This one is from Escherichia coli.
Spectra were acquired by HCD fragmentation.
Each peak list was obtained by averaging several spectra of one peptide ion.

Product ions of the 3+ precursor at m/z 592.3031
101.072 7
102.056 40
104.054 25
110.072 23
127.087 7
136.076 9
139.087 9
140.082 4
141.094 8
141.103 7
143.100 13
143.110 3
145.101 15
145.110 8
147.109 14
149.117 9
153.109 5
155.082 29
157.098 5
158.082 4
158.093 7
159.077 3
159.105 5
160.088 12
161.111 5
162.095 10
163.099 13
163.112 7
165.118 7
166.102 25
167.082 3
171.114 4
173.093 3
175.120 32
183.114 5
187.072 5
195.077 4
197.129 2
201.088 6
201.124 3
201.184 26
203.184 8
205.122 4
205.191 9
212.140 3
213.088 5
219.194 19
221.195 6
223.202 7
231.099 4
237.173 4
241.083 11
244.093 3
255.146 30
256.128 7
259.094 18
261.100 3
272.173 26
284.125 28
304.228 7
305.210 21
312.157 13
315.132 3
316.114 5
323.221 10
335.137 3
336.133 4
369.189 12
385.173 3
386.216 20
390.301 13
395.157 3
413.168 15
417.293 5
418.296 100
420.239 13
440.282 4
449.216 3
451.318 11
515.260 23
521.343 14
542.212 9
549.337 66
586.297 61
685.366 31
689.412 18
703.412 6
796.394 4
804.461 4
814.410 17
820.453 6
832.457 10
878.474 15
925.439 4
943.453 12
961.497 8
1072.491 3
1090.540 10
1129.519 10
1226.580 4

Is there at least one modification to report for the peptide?
The answer is yes: an iTRAQ 8-plex tag on the N-terminus.

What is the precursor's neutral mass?
1773.887 Da, which is the difference m/z − 1.00728 multiplied by 3.

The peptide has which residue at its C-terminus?
The residue is arginine (R).

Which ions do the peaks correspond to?
b1+ = 418.296, b2+ = 549.337, y5+ = 586.297, E immonium = 102.056, y1+ = 175.120, y6+ = 685.366, y2-NH3+ = 255.146, int(PG) = 155.082, int(PGE) = 284.125, y2+ = 272.173, M immonium = 104.054, y4+ = 515.260, intact tag = 305.210, y3+ = 386.216, int(EE) = 259.094, y7+ = 814.410, int(PGEE) = 413.168, a2+ = 521.343, a1+ = 390.301, y8+ = 943.453, y3-NH3+ = 369.189, int(EE-H2O) = 241.083, b5+ = 832.457, y10+ = 1129.519, b7+ = 1090.540, int(PGEEE) = 542.212, b6+ = 961.497, y1-NH3+ = 158.093, int(PG-CO) = 127.087, b4+ = 703.412, int(AE) = 201.088, int(GE) = 187.072, int(GEE) = 316.114, int(VA) = 171.114, y7-H2O+ = 796.394, y8-H2O+ = 925.439, a5+ = 804.461, int(EE-CO) = 231.099, y11+ = 1226.580, int(AE-CO) = 173.093, y9+ = 1072.491, int(GE-CO) = 159.077, int(AEN) = 315.132, int(EN) = 244.093

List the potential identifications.
1. (itraq8)-LMPGEEEVAENPR (almost certain, 99%)

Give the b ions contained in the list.
b1, b2, b4, b5, b6 and b7.

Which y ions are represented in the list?
y1, y2, y3, y4, y5, y6, y7, y8, y9, y10 and y11.

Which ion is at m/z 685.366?
The m/z 685.366 peak is y6+, meaning the last 6 residues (VAENPR), charge 1+.